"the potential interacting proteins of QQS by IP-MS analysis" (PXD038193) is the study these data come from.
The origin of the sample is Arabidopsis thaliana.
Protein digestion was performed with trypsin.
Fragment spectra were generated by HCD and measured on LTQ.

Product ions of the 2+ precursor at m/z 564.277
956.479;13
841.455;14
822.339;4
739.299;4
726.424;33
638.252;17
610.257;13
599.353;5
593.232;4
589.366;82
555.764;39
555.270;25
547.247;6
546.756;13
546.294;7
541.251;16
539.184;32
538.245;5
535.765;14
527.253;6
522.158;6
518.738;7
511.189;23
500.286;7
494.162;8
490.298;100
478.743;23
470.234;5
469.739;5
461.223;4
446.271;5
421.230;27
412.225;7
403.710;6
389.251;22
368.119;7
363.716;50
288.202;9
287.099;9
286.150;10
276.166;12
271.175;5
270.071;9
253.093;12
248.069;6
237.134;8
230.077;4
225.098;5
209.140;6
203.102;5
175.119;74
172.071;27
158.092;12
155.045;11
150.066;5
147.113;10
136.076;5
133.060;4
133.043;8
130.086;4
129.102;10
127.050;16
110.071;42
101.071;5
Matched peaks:
175.12,y1 +R
288.20,y2 +I
389.25,y3 +T
490.30,y4 +T
589.37,y5 +V
726.42,y6 +H
363.72,y6^2
841.46,y7 +D
421.23,y7^2
956.48,y8 +D
478.74,y8^2
535.77,y9^2 +N
172.07,b2 +GN
287.10,b3 +D
539.18,b5 +DH
638.25,b6 +V
739.30,b7 +T
158.09,y1-NH3
271.18,y2-NH3
412.23,y7-H2O^2
469.74,y8-H2O^2
470.23,y8-NH3^2
527.25,y9-NH3^2
155.05,b2-NH3
270.07,b3-NH3
522.16,b5-NH3
822.34,b8-H2O
511.19,a5
610.26,a6
555.27,precursor-H2O^2
555.76,precursor-NH3^2
203.10,int TT
209.14,int HV-CO
225.10,int DH-CO
230.08,int ND
237.13,int HV
253.09,int DH
368.12,int DDH
110.07,imm. H
Match: GNDDHVTTIR (high, 99%)
Formula: C45H74N16O18 | Explained intensity: 81% | Backbone bonds with an ion: 9 of 9 | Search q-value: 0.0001 | Neutral mass: 1126.539 Da | Order not fixed by the main ion series: none